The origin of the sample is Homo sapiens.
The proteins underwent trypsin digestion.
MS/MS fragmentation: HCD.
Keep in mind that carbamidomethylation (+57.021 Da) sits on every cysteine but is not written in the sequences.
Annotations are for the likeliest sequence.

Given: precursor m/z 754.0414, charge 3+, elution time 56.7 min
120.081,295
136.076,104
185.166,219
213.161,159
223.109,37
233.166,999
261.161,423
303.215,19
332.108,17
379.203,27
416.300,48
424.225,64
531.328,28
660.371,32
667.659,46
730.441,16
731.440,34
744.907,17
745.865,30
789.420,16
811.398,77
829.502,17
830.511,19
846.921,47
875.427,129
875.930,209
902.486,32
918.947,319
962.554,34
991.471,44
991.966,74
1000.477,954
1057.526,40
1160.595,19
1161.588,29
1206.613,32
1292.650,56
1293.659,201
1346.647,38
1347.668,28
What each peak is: 303.22 [y2 +RK], 416.30 [y3 +I], 531.33 [y4 +D], 660.37 [y5 +E], 789.42 [y6 +E], 902.49 [y7 +L], 1160.60 [y9 +EE], 1346.65 [y10 +W], 811.40 [y12 2+ +FQ], 846.92 [y13 2+ +A], 875.43 [y14 2+ +G], 918.95 [y15 2+ +S], 1000.48 [y16 2+ +Y], 261.16 [b2 +FI], 424.23 [b3 +Y], 991.47 [y16-H2O 2+], 991.97 [y16-NH3 2+], 233.17 [a2], 120.08 [imm(F)], 136.08 [imm(Y)], 875.93 [y14 2+ 13C]
Peptide: FIYSGAFQWEELEEDIRK 99%
Chemical formula: C105H150N24O32
Monoisotopic mass: 2259.0848 Da
Precursor mass error: +7.8 ppm
Share of listed intensity explained: 79%
Protein match: Rho-related BTB domain-containing protein 3 (RHOBTB3, O94955)
Position in protein: 346-363
Protein's organism: Homo sapiens
Precursor neutral mass: 2259.102 Da
Order taken from the database: F1-I2, F7-Q8, R17-K18